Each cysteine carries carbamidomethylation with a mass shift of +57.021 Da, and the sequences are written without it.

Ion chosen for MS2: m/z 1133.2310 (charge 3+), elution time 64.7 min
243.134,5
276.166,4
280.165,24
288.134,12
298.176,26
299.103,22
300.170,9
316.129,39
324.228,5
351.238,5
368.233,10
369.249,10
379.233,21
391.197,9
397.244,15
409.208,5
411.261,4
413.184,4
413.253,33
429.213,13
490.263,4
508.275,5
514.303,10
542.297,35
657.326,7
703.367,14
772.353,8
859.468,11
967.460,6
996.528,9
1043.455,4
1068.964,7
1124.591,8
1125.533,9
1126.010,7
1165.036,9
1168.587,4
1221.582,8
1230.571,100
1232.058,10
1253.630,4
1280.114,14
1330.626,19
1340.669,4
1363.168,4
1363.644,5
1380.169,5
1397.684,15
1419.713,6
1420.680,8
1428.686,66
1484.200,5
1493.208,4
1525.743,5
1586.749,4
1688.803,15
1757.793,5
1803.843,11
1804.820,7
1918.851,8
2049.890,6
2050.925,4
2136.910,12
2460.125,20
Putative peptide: LLWEPVTVPLLSMDDYQGSEQHRPMTLEL (near certain)
PTMs: none; Elemental formula: C152H237N37O47S2; Mass error: -0.7 ppm; Cleavages seen: 19 of 28; Neutral mass: 3396.671 Da
Fragment ions: 243.134 y(2)-H2O | 280.165 PVT-H2O internal | 288.134 WE-CO internal | 298.176 PVT internal | 300.170 LW internal | 316.129 WE internal | 324.228 PLL internal | 397.244 PVTV internal | 411.261 TVPL internal | 413.184 WEP internal | 413.253 b(3) | 429.213 LWE internal | 490.263 y(8)-NH3^2 | 514.303 a(4) | 542.297 b(4) | 657.326 PLLSMD internal | 703.367 y(6) | 859.468 y(7) | 996.528 y(8) | 1068.964 y(18)^2 | 1124.591 y(9) | 1221.582 y(21)-H2O^2 | 1230.571 y(21)^2 | 1253.630 y(10) | 1280.114 y(22)^2 | 1330.626 y(23)^2 | 1340.669 y(11) | 1380.169 y(24)^2 | 1397.684 y(12) | 1419.713 y(25)-H2O^2 | 1428.686 y(25)^2 | 1484.200 y(26)-H2O^2 | 1493.208 y(26)^2 | 1525.743 y(13) | 1688.803 y(14) | 1803.843 y(15) | 1918.851 y(16) | 2049.890 y(17) | 2136.910 y(18) | 2460.125 y(21)

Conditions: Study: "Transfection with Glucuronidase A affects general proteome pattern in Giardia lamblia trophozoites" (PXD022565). Sample: Giardia duodenalis assemblage B. Proteolysis: trypsin. For these measurements the instrument was Q Exactive HF and fragmentation was done by HCD.